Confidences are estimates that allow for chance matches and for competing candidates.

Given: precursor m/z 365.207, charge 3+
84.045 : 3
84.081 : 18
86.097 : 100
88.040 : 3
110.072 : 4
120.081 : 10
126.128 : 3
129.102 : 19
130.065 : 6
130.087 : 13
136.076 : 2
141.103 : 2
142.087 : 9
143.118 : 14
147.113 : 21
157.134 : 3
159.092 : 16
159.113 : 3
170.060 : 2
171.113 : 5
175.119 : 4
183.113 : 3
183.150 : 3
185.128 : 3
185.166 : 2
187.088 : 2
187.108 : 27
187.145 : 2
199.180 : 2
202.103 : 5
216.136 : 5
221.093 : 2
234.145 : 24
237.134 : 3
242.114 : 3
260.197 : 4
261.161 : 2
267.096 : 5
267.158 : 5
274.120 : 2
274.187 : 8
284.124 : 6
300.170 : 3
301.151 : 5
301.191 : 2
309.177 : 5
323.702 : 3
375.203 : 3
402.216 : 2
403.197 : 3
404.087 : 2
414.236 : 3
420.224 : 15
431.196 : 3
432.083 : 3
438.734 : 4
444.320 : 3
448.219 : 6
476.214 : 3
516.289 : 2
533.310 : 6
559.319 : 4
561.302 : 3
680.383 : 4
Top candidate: LNK(+58.01)FIWSK
Match confidence: moderate
Other candidates: nothing close
Precursor neutral mass: 1092.599 Da
Peaks accounted for: [(86.097, "imm(L/I)"), (234.145, "y2"), (147.113, "y1"), (129.102, "y1-H2O"), (84.081, "imm(K-NH3)"), (159.092, "imm(W)"), (420.224, "y3"), (130.087, "y1-NH3"), (120.081, "imm(F)"), (448.219, "NK(+58.01)F internal"), (533.310, "y4"), (301.151, "NK(+58.01) internal"), (267.158, "y4²⁺"), (202.103, "y3-NH3²⁺"), (216.136, "y2-H2O"), (680.383, "y5"), (300.170, "IW internal"), (403.197, "y3-NH3"), (561.302, "b4"), (414.236, "b3"), (402.216, "y3-H2O"), (261.161, "FI internal"), (274.120, "WS internal")]

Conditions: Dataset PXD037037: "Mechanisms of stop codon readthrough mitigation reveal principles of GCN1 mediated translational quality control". Organisms in this study: Caenorhabditis elegans and Homo sapiens. Proteins were digested with trypsin. The fragmentation method was HCD, and the measurements were made on Q Exactive HF.